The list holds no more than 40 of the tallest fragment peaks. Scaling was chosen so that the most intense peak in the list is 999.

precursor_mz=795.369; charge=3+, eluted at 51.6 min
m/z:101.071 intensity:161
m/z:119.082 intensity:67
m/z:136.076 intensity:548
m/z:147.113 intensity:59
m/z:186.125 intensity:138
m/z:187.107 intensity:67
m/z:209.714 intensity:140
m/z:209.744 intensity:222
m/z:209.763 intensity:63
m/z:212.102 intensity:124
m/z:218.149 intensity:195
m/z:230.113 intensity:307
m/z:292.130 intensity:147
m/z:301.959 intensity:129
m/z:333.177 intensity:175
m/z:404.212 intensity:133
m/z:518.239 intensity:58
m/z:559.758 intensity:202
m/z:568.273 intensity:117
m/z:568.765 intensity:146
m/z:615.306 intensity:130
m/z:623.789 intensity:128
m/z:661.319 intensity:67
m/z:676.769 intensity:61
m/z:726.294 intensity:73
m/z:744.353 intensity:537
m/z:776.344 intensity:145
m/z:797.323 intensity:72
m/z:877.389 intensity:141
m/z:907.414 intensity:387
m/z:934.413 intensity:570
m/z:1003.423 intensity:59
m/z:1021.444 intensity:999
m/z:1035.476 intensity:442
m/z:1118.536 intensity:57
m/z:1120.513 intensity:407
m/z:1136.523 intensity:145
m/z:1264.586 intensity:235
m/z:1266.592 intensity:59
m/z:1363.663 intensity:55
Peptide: SRLEEEYQTQVSGTDQEADAK
Match confidence: 99%
Formula: C97H154N28O42; Monoisotopic mass: 2383.0775 Da; Explained intensity: 84%; Observed mass: 2383.085 Da; Residues the ladder does not order: S1-E5, Q16-E17
Fragment assignments: y1 at 147.113 | y2 at 218.149 | y3 at 333.177 | y4 at 404.212 | y6 at 661.319 | y7 at 776.344 | y8 at 877.389 | y9 at 934.413 | y10 at 1021.444 | y11 at 1120.513 | b5 at 615.306 | b6 at 744.353 | b7 at 907.414 | b8 at 1035.476 | b8²⁺ at 518.239 | b9 at 1136.523 | b9²⁺ at 568.765 | b10 at 1264.586 | b11 at 1363.663 | b9-H2O²⁺ at 559.758 | b10-H2O²⁺ at 623.789 | internal VS at 187.107 | internal QT-H2O at 212.102 | internal QT at 230.113 | internal YQ at 292.130 | immonium Q at 101.071 | immonium Y at 136.076

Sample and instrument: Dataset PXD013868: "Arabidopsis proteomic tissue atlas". Source organism: Arabidopsis thaliana. The enzyme used for digestion was trypsin. Spectra were recorded on Q Exactive HF using HCD fragmentation.